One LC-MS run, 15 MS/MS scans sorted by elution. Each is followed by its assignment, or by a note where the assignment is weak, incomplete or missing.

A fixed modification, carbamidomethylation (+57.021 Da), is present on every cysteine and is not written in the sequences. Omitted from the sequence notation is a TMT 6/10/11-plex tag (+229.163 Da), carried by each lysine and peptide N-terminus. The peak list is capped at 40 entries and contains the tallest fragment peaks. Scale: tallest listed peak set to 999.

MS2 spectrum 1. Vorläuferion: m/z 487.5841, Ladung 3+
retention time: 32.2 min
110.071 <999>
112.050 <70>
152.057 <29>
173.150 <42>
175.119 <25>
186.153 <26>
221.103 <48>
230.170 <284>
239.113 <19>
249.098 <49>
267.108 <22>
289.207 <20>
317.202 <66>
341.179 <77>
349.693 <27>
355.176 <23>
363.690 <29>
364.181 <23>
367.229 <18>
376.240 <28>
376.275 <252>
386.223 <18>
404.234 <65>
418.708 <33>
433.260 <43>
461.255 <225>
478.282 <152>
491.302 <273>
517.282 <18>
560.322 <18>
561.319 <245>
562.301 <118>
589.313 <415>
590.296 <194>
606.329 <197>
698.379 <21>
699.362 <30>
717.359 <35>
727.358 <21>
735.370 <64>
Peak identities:
* 110.07 = immonium H
* 230.17 = tag ion
* 239.11 = internal HQ[Deamidated]-CO
* 267.11 = internal HQ[Deamidated]
* 289.21 = a1
* 317.20 = b1
* 355.18 = b5-NH3(2+)
* 363.69 = b5(2+)
* 376.24 = a2
* 376.28 = y1
* 386.22 = b2-H2O
* 404.23 = b2
* 433.26 = a3
* 461.26 = b3
* 491.30 = y2
* 561.32 = a4
* 589.31 = b4
* 606.33 = y3
* 717.36 = y4-H2O
* 735.37 = y4
Candidates:
1) SSGQHQ[Deamidated]N[Deamidated]DK	80%
2) SSGQ[Deamidated]HQN[Deamidated]DK	20%

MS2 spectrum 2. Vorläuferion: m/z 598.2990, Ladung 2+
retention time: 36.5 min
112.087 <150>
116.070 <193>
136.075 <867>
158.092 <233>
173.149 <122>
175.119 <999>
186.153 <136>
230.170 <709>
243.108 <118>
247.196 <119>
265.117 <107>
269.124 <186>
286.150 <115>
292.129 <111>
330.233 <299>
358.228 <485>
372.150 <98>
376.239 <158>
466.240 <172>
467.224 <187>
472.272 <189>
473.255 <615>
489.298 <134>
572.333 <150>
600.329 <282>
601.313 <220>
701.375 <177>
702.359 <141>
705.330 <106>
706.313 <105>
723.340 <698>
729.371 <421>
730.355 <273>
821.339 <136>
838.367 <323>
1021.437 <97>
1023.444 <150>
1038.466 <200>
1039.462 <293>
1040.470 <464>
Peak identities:
* 112.09 = immonium R-NH3
* 136.08 = immonium Y
* 158.09 = y1-NH3
* 175.12 = y1
* 230.17 = tag ion
* 286.15 = y2-NH3
* 292.13 = internal YQ
* 330.23 = a1
* 358.23 = b1
* 466.24 = y3
* 473.26 = b2
* 601.31 = b3
* 702.36 = a4
* 705.33 = y5-H2O
* 706.31 = y5-NH3
* 723.34 = y5
* 730.36 = b4
* 821.34 = y6-NH3
* 838.37 = y6
Candidates:
1) QN[Deamidated]QEYQR	98%
Intensity explained: 63% | Bonds covered: 5 of 6 | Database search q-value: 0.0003

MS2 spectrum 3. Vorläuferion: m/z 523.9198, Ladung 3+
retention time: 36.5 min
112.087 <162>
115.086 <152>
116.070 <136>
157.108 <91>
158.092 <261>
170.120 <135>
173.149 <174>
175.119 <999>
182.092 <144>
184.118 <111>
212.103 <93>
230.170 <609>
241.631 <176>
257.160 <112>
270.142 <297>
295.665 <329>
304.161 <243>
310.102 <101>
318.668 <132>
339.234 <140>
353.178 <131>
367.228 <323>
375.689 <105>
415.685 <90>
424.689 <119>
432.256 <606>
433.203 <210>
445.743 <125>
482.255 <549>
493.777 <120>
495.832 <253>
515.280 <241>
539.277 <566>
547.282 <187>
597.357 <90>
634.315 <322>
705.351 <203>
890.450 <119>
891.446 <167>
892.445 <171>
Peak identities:
* 112.09 = immonium R-NH3
* 157.11 = y1-H2O
* 158.09 = y1-NH3
* 175.12 = y1
* 184.12 = b1(2+)
* 212.10 = internal PN
* 230.17 = tag ion
* 241.63 = b2(2+)
* 257.16 = y2-NH3
* 270.14 = b3(2+)
* 318.67 = b4(2+)
* 339.23 = a1
* 353.18 = y7(2+)
* 367.23 = b1
* 375.69 = b5(2+)
* 424.69 = b6-NH3(2+)
* 432.26 = y4
* 433.20 = b6(2+)
* 482.26 = b2
* 539.28 = b3
* 547.28 = y5
* 634.32 = y6
* 705.35 = y7
Candidates:
1) HN[Deamidated]GPNDASDGTVR	99%
Intensity explained: 70% | Bonds covered: 10 of 12 | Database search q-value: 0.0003

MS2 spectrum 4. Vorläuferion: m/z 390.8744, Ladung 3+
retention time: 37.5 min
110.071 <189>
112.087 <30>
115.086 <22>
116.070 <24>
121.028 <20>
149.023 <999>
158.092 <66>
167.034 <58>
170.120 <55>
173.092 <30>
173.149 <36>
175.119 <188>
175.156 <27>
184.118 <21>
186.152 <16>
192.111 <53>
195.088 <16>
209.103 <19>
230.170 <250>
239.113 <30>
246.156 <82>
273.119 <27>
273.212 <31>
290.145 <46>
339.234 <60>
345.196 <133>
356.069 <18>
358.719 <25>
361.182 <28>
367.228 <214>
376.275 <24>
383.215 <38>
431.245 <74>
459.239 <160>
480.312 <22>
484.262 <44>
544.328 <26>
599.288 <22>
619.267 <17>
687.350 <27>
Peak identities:
* 110.07 = immonium H
* 112.09 = immonium R-NH3
* 158.09 = y1-NH3
* 175.12 = y1
* 192.11 = y3(2+)
* 230.17 = tag ion
* 246.16 = y2
* 345.20 = b1
* 383.22 = y3
* 431.25 = a2
* 459.24 = b2
* 484.26 = y4
* 544.33 = a3
* 599.29 = y5
* 687.35 = b4
Candidates:
1) N[Deamidated]NIDTHAR	95%
Intensity explained: 42% | Bonds covered: 7 of 7 | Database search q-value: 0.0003

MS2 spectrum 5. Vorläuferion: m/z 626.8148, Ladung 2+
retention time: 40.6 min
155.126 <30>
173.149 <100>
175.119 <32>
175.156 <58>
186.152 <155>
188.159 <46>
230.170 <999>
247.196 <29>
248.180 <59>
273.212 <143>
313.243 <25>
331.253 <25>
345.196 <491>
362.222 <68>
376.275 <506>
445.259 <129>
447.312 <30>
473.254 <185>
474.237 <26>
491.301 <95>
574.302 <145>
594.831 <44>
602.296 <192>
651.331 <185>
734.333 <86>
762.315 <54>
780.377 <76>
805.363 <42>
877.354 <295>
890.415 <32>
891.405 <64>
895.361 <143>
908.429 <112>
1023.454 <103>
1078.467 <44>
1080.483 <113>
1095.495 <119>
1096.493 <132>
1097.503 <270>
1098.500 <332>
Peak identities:
* 230.17 = tag ion
* 345.20 = b1
* 376.28 = y1
* 445.26 = a3
* 473.25 = b3
* 491.30 = y2
* 574.30 = a4
* 602.30 = b4
* 651.33 = y3
* 780.38 = y4
* 877.35 = b6
* 890.42 = y6-H2O
* 891.41 = y6-NH3
* 908.43 = y6
Candidates:
1) DAGECN[Deamidated]K	99%
Intensity explained: 60% | Bonds covered: 5 of 6 | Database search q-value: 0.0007

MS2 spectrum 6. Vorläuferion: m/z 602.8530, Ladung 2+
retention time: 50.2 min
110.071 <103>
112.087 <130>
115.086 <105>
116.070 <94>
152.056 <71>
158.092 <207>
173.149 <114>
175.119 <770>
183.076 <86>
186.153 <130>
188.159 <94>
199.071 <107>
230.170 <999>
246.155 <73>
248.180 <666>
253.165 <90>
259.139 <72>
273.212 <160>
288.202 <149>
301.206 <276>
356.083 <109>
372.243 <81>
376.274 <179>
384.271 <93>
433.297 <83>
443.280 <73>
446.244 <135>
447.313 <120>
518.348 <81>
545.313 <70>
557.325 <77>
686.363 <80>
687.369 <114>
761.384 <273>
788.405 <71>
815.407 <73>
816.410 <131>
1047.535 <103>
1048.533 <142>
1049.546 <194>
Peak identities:
* 230.17 = tag ion
* 273.21 = a1
* 301.21 = b1
* 376.27 = y1
* 433.30 = y2
* 545.31 = y3-NH3
* 788.41 = y5-NH3
Candidates:
1) AVNEQ[Deamidated]GK	30%
2) something else	70%

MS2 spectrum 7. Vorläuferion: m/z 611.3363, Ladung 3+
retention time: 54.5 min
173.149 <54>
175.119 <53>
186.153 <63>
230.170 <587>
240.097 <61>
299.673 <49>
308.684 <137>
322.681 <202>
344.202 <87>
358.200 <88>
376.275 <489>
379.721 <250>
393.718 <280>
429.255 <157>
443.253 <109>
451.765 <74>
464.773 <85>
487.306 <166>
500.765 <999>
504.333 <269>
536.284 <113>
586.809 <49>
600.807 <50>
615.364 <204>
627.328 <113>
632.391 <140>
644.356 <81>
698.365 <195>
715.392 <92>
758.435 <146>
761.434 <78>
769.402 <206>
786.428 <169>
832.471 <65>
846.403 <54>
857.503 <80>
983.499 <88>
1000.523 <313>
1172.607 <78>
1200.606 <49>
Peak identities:
* 230.17 = tag ion
* 322.68 = b3(2+)
* 358.20 = b4(2+)
* 376.28 = y1
* 393.72 = b5(2+)
* 443.25 = b6(2+)
* 487.31 = y2-NH3
* 500.77 = b7(2+)
* 504.33 = y2
* 536.28 = b8(2+)
* 600.81 = b9(2+)
* 615.36 = y3-NH3
* 627.33 = b3-NH3
* 632.39 = y3
* 644.36 = b3
* 698.37 = b4-NH3
* 715.39 = b4
* 758.44 = a5
* 761.43 = y4
* 769.40 = b5-NH3
* 786.43 = b5
* 832.47 = y5
* 983.50 = b7-NH3
* 1000.52 = b7
* 1172.61 = a9
* 1200.61 = b9
Candidates:
1) REEAAVDAQ[Deamidated]QQK	99%
Intensity explained: 81% | Bonds covered: 9 of 11 | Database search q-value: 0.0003

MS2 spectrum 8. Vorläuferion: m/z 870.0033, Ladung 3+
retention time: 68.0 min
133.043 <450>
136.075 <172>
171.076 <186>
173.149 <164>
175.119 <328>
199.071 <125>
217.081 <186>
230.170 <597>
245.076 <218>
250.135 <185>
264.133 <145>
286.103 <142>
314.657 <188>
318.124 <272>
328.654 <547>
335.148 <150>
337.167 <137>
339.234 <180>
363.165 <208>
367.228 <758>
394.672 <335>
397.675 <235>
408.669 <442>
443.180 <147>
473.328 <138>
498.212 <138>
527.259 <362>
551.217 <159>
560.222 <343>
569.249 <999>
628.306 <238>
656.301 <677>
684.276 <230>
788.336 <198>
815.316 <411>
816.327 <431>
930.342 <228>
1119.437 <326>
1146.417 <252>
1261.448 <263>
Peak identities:
* 133.04 = immonium C(cam)
* 136.08 = immonium Y
* 175.12 = y1
* 199.07 = internal TD-H2O
* 217.08 = internal TD
* 230.17 = tag ion
* 245.08 = internal DE
* 264.13 = b2(2+)
* 318.12 = y2-NH3
* 328.65 = b3(2+)
* 335.15 = y2
* 339.23 = a1
* 367.23 = b1
* 408.67 = b4(2+)
* 443.18 = b5-H2O(2+)
* 498.21 = y3
* 527.26 = b2
* 551.22 = b7-H2O(2+)
* 560.22 = b7(2+)
* 569.25 = y4
* 628.31 = a3
* 656.30 = b3
* 684.28 = y5
* 788.34 = a4
* 815.32 = y6
* 816.33 = b4
* 930.34 = y7
* 1119.44 = b7
* 1146.42 = y9
* 1261.45 = y10
Candidates:
1) HCECSTDEVN[Deamidated]SEDMDAYCR	98%
Intensity explained: 84% | Bonds covered: 14 of 18 | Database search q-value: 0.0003

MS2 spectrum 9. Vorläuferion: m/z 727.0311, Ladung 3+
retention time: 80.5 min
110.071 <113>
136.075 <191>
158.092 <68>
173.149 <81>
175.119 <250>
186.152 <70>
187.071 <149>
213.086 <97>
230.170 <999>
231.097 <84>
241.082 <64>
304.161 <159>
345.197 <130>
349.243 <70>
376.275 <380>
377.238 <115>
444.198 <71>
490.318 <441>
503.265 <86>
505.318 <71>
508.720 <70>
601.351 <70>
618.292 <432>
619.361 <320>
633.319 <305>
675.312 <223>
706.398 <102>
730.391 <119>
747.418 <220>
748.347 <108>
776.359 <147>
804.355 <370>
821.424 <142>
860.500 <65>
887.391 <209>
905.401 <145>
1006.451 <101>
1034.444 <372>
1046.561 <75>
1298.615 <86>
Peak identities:
* 187.07 = internal GE
* 213.09 = internal ET-H2O
* 230.17 = tag ion
* 231.10 = internal ET
* 345.20 = b1
* 376.28 = y1
* 490.32 = y2
* 503.27 = b3
* 601.35 = y3-H2O
* 618.29 = b4
* 619.36 = y3
* 675.31 = b5
* 730.39 = y4-NH3
* 747.42 = y4
* 776.36 = a6
* 804.36 = b6
* 860.50 = y5
* 887.39 = b7-H2O
* 905.40 = b7
* 1006.45 = a8
* 1034.44 = b8
* 1046.56 = y7
Candidates:
1) DGTDGETEVGEIQQ[Deamidated]NK	98%
Intensity explained: 71% | Bonds covered: 13 of 15 | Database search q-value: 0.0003

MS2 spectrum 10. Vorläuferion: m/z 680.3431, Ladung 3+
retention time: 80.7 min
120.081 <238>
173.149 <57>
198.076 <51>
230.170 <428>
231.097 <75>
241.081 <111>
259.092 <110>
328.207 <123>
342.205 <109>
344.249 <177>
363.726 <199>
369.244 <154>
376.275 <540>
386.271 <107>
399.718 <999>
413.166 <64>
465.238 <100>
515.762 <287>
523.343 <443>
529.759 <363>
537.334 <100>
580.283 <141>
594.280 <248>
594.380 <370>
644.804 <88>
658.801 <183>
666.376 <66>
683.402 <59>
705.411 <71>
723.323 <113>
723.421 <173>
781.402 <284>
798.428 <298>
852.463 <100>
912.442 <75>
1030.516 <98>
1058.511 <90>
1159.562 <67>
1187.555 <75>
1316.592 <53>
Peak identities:
* 120.08 = immonium F
* 230.17 = tag ion
* 231.10 = internal EE-CO
* 241.08 = internal EE-H2O
* 259.09 = internal EE
* 342.21 = b4(2+)
* 376.28 = y1
* 386.27 = b1
* 399.72 = b5(2+)
* 413.17 = internal PAED
* 465.24 = b6(2+)
* 523.34 = y2
* 529.76 = b7(2+)
* 537.33 = b3-NH3
* 594.28 = b8(2+)
* 594.38 = y3
* 658.80 = b9(2+)
* 666.38 = b4-NH3
* 683.40 = b4
* 705.41 = y4-H2O
* 723.32 = b10(2+)
* 723.42 = y4
* 781.40 = b5-NH3
* 798.43 = b5
* 852.46 = y5
* 912.44 = b6-NH3
* 1030.52 = a7
* 1058.51 = b7
* 1159.56 = a8
* 1187.56 = b8
* 1316.59 = b9
Candidates:
1) RPAEDMEEEQ[Deamidated]AFK	99%
Intensity explained: 83% | Bonds covered: 10 of 12 | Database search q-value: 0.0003

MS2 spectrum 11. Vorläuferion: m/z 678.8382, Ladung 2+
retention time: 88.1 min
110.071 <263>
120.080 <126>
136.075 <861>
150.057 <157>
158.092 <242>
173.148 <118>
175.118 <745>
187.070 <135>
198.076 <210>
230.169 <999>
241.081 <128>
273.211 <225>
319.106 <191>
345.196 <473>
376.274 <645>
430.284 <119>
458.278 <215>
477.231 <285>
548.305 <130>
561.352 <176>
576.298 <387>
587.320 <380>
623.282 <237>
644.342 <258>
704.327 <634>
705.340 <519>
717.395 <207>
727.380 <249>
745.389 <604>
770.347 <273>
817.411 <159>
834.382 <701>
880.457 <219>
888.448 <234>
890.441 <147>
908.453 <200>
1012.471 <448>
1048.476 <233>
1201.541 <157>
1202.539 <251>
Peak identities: no assignments
Candidates: no reliable match

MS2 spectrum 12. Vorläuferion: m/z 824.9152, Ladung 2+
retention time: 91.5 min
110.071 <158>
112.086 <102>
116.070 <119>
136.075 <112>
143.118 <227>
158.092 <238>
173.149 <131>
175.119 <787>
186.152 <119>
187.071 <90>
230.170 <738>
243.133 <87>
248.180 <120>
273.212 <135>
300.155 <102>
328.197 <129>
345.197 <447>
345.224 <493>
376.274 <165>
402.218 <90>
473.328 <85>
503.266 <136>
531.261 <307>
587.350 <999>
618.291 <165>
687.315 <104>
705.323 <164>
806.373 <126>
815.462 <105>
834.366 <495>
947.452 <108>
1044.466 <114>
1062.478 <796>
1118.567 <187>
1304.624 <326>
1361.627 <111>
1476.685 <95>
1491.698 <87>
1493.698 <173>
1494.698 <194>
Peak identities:
* 112.09 = immonium R-NH3
* 158.09 = y1-NH3
* 175.12 = y1
* 187.07 = internal GE
* 230.17 = tag ion
* 243.13 = internal EL
* 300.16 = internal LQ[Deamidated]G
* 328.20 = y3-NH3
* 345.20 = b1
* 345.22 = y3
* 402.22 = b2
* 503.27 = a3
* 531.26 = b3
* 587.35 = y5
* 618.29 = b4
* 687.32 = b5-H2O
* 705.32 = b5
* 806.37 = a6
* 815.46 = y7
* 834.37 = b6
* 947.45 = b7
* 1044.47 = b8-H2O
* 1062.48 = b8
* 1118.57 = y10
* 1361.63 = b11
Candidates:
1) N[Deamidated]GESSELDLQ[Deamidated]GIR	99%
Intensity explained: 76% | Bonds covered: 11 of 12 | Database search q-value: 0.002

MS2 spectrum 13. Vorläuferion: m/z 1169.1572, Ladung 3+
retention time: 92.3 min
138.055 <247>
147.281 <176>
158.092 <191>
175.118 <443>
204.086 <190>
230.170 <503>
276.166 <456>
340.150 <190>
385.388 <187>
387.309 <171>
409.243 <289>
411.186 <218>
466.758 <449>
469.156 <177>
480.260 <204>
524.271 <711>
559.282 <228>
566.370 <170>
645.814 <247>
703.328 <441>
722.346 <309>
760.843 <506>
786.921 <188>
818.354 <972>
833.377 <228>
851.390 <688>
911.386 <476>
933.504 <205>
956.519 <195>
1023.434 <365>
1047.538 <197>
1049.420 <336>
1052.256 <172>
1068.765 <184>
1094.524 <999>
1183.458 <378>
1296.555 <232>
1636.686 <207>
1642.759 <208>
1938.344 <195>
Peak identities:
* 158.09 = y1-NH3
* 175.12 = y1
* 230.17 = tag ion
* 276.17 = y2
* 409.24 = b3(2+)
* 466.76 = b4(2+)
* 524.27 = b5(2+)
* 559.28 = y5
* 645.81 = b8(2+)
* 703.33 = b9(2+)
* 722.35 = y6
* 760.84 = b10(2+)
* 818.35 = b11(2+)
* 833.38 = y7-H2O
* 851.39 = y7
* 911.39 = b13(2+)
* 1023.43 = y9
* 1047.54 = b5
* 1183.46 = y10
* 1296.56 = y11
Candidates:
1) DKDDDGGEDDDAN[Deamidated]CN[Deamidated]LICGDEYGPETR	70%
2) DKDDDGGEDDDAN[Deamidated]CNLICGDEYGPETR isolated at M+1	30%

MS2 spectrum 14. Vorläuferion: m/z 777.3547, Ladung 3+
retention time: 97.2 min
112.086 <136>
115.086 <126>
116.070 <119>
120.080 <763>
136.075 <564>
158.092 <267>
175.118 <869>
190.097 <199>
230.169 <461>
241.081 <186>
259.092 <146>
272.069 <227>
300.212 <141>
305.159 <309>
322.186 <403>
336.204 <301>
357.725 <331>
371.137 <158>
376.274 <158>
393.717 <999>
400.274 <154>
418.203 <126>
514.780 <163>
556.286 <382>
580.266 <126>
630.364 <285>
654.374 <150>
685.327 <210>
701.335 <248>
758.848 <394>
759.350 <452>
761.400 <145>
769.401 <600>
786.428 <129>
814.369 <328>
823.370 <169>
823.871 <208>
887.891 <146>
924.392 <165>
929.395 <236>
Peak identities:
* 112.09 = immonium R-NH3
* 120.08 = immonium F
* 136.08 = immonium Y
* 158.09 = y1-NH3
* 175.12 = y1
* 230.17 = tag ion
* 241.08 = internal EE-H2O
* 259.09 = internal EE
* 305.16 = y2-NH3
* 322.19 = y2
* 336.20 = b4(2+)
* 393.72 = b5(2+)
* 400.27 = b2
* 514.78 = b7(2+)
* 556.29 = y4
* 654.37 = b4-NH3
* 685.33 = y5
* 701.34 = b10(2+)
* 758.85 = b11(2+)
* 759.35 = b11(2+) 13C
* 769.40 = b5-NH3
* 786.43 = b5
* 814.37 = y6
* 823.37 = b12(2+)
* 823.87 = b12(2+) 13C
* 887.89 = b13(2+)
* 929.40 = y7
Candidates:
1) GIRDDIEEEDDQ[Deamidated]EAYFR	90%
Intensity explained: 80% | Bonds covered: 10 of 16 | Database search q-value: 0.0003

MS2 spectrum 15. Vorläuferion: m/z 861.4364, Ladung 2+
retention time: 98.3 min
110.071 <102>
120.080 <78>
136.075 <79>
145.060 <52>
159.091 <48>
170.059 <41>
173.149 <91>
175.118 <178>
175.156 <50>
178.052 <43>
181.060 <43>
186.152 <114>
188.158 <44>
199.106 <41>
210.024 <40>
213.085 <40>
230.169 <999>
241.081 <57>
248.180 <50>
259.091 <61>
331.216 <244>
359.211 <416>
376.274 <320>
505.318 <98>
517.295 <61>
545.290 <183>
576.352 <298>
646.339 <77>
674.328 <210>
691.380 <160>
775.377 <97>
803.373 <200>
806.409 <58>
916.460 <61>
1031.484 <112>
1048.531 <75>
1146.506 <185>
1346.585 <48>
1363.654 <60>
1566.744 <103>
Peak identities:
* 159.09 = immonium W
* 230.17 = tag ion
* 241.08 = internal Q[Deamidated]E-H2O
* 259.09 = internal Q[Deamidated]E
* 331.22 = a1
* 359.21 = b1
* 376.27 = y1
* 505.32 = y2
* 517.30 = a2
* 545.29 = b2
* 576.35 = y3
* 646.34 = a3
* 674.33 = b3
* 691.38 = y4
* 775.38 = a4
* 803.37 = b4
* 806.41 = y5
* 916.46 = b5
* 1031.48 = b6
* 1048.53 = y7
* 1146.51 = b7
* 1346.59 = b9
* 1363.65 = y9
Candidates:
1) EWQ[Deamidated]ELDDAEK	99%
Intensity explained: 78% | Bonds covered: 9 of 9 | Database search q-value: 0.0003

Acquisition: The sample analysed here came from Homo sapiens. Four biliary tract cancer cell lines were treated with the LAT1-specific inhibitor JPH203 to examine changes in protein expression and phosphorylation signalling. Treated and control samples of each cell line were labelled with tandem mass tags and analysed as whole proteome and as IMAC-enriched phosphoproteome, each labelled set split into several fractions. Sample conditions: strain: HuCCT1; material: biliary tract cancer cells; extract: whole proteome. Protein cleavage by trypsin. These spectra were measured on Q Exactive.